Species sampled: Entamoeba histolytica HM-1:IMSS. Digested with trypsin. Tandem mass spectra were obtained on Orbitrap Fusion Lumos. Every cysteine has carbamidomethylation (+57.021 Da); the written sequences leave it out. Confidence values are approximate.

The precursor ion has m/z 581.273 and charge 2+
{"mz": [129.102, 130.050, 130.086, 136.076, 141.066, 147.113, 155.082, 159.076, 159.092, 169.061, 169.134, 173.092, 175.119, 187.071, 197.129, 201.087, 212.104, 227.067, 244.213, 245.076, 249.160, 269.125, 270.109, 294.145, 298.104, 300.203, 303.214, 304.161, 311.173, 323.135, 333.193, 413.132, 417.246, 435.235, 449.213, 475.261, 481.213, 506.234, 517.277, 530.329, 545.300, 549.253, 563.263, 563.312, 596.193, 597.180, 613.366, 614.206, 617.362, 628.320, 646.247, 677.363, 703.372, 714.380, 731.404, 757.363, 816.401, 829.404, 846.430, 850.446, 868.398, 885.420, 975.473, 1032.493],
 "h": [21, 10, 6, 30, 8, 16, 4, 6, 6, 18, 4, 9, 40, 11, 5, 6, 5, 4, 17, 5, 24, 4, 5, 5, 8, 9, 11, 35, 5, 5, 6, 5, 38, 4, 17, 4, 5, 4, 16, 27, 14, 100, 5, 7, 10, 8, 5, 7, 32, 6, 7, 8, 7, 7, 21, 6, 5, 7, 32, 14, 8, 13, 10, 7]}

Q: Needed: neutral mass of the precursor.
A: 1160.531 Da, calculated as (m/z − 1.00728) × 2.

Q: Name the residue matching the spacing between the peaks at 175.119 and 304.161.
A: The interval measures 129.042 and matches glutamate (E), residue mass 129.043.

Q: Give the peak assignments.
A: 175.119 y1; 304.161 y2; 417.246 y3; 530.329 y4; 617.362 y5; 731.404 y6; 846.430 y7; 975.473 y8; 1032.493 y9; 187.071 b2; 714.380 y6-NH3; 829.404 y7-NH3; 169.061 b2-H2O; 298.104 b3-H2O; 413.132 b4-H2O; 614.206 b6-H2O; 159.076 a2

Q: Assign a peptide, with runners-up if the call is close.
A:
1. EGEDNSLIER [very high]

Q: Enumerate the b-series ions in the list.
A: b2.

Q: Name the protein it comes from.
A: Dedicator of cytokinesis protein (EHI_151250, C4LSG8), residues 1511 to 1520.

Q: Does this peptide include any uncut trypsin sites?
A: No, none.